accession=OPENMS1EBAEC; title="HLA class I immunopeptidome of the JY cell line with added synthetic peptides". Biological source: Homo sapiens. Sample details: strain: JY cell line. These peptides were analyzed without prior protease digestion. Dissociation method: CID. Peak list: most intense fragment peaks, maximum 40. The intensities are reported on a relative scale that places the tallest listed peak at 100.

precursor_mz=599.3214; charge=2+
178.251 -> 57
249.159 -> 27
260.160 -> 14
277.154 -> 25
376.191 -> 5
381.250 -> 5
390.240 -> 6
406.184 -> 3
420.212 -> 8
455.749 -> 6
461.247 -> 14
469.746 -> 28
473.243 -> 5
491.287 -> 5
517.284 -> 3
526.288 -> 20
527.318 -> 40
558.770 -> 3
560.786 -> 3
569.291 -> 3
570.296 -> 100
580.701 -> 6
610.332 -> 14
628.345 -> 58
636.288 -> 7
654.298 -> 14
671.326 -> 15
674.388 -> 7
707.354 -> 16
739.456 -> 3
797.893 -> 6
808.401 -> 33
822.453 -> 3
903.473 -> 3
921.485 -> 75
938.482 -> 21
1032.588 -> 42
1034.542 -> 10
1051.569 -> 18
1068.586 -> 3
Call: YLLTHPPPIM(ox)
Est. probability: 0.99
Also possible: none in contention
Formula: C57H88N12O14S | Calculated mass: 1196.6264 Da | Precursor mass error: +1.6 ppm | Explained intensity: 59% | Bonds covered: 7 of 9 | From protein: E3 ubiquitin-protein ligase HUWE1 (HUWE1, Q7Z6Z7) | Organism: Homo sapiens | Residues whose order the peaks leave open: Y1-L2, P8-I9
Assigned peaks: 376.19 -> y3 | 473.24 -> y4 | 570.30 -> y5 | 707.35 -> y6 | 808.40 -> y7 | 921.49 -> y8 | 461.25 -> y8++ | 277.15 -> b2 | 390.24 -> b3 | 491.29 -> b4 | 628.35 -> b5 | 822.45 -> b7 | 1032.59 -> b9 | 903.47 -> y8-H2O | 610.33 -> b5-H2O | 249.16 -> a2